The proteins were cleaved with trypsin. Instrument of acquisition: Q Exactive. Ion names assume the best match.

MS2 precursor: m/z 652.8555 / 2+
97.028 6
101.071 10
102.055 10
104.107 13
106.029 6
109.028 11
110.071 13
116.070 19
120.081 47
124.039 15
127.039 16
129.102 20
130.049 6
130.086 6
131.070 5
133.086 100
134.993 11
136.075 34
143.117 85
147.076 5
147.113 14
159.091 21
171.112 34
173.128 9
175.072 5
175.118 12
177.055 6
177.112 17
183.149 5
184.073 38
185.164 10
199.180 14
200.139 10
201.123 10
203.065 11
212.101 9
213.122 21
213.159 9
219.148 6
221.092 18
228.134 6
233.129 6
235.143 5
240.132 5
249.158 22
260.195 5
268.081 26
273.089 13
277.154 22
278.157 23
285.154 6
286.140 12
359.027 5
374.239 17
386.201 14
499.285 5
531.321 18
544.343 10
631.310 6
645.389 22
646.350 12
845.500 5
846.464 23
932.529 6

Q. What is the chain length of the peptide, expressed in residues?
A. The peptide is 13 residues long.

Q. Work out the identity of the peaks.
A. y1 at 147.113, y2 at 260.195, y3 at 374.239, y5 at 544.343, y6 at 645.389, y8 at 845.500, y9 at 932.529, b2 at 171.112, b3 at 286.140, y1-H2O at 129.102, y1-NH3 at 130.086, a2 at 143.117, GLN internal at 285.154, TGLN internal at 386.201

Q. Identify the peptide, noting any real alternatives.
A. GLDSSSITGLNIK [firm, 99%]